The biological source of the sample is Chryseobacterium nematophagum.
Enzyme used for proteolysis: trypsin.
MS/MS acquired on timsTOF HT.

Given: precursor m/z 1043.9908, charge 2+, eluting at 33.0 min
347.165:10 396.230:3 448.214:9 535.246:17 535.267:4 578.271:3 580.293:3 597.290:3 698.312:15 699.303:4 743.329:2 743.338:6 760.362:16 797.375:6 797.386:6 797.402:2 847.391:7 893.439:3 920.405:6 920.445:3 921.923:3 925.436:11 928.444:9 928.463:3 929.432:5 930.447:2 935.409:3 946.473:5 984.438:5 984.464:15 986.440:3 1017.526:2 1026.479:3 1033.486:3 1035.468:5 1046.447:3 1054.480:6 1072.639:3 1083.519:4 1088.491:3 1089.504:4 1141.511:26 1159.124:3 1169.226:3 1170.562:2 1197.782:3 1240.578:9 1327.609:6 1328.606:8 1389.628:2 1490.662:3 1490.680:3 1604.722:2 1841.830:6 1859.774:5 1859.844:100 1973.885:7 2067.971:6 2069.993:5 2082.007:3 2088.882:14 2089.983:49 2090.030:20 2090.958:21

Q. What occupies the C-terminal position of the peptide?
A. R (arginine).

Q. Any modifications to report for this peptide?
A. Modifications to report: none.

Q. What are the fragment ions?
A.
- y3 +GDR, 347.165
- y4 +T, 448.214
- y5 +S, 535.246
- y6 +Y, 698.312
- y7 +V, 797.375
- y8 +Q, 925.436
- y9 +E, 1054.480
- y10 +S, 1141.511
- y11 +V, 1240.578
- y12 +S, 1327.609
- y13 +Y, 1490.680
- y14 +N, 1604.722
- y17 +PAS, 1859.844
- y18 +N, 1973.885
- b4, 396.230
- b6 +SN, 597.290
- b7 +Y, 760.362
- b8 +S, 847.391
- b9 +V, 946.473
- b10 +S, 1033.486
- y17-H2O, 1841.830
- y17-NH3^2, 921.923
- b7-NH3, 743.338
- b9-H2O, 928.444
- b9-NH3, 929.432
- p-NH3^2, 1035.468
- y12 M+1, 1328.606

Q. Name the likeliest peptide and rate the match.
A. LNPASNYSVSEQVYSTGDR (high)

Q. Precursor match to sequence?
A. Calculated m/z: 1043.9874; error: +3.2 ppm.

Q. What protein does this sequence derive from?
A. Uncharacterized protein (D1631_05000, A0A3M7TE44), residues 550 to 568 (shared; other genes: 1).